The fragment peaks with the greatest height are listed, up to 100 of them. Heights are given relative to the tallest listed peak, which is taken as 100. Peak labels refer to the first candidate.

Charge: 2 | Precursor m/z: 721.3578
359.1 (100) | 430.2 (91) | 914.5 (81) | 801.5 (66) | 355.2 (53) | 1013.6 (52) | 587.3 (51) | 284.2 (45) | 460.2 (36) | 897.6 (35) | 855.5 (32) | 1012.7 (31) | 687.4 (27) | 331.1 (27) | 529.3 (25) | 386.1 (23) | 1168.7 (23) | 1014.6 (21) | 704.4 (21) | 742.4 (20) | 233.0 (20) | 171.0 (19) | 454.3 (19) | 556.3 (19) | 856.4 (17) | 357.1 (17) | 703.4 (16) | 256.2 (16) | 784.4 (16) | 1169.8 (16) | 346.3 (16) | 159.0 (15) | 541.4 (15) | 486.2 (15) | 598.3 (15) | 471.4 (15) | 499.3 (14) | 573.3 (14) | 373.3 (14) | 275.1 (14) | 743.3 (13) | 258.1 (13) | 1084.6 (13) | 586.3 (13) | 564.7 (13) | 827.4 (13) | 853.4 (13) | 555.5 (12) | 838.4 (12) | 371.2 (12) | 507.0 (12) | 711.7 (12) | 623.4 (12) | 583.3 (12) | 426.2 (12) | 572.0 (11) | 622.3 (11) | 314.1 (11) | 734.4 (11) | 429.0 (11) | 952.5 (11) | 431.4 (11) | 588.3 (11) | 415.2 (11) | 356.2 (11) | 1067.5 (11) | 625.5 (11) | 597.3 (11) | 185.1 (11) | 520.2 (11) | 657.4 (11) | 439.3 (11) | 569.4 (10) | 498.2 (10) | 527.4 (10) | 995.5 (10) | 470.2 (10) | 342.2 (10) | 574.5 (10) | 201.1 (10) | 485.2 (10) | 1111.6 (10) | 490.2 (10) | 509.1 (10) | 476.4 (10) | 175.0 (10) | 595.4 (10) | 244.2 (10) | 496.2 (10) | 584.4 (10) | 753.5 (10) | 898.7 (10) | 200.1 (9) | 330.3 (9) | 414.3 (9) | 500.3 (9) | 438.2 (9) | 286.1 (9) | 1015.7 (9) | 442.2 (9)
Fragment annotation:
373.3	y3 +TPR
587.3	y5 +TI
734.4	y6 +F
897.6	y7 +Y
1012.7	y8 +D
1111.6	y9 +V
1168.7	y10 +G
331.1	b3 +(carb)-MVG
430.2	b4 +V
855.5	b7 +DYF
569.4	y5-H2O
995.5	y8-NH3
256.2	b2-H2O
527.4	b5-H2O
175.0	b1 or y1
431.4	b4 13C
588.3	y5 13C
856.4	b7 13C
898.7	y7 13C
1169.8	y10 13C
Possible identities:
  (carb)-MVGVDYFTITPR: 0.85
Modified residues: carbamylation on the N-terminus | Formula: C65H100N16O19S | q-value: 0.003 | Precursor neutral mass: 1440.701 Da | Residues whose order the peaks leave open: M1-V2, T8-I9, T10-R12

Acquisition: Experimental condition: organism: enrichment culture (Acetobacterium wieringae and Comamonas sp.); material: cells; medium: H2/bicarbonate minimal medium; treatment: isoprene; time: 10 days. The protease used was trypsin. Mass spectrometer Orbitrap Fusion Lumos, fragmentation HCD. Fragment masses are of low resolution, good to about 0.5 m/z.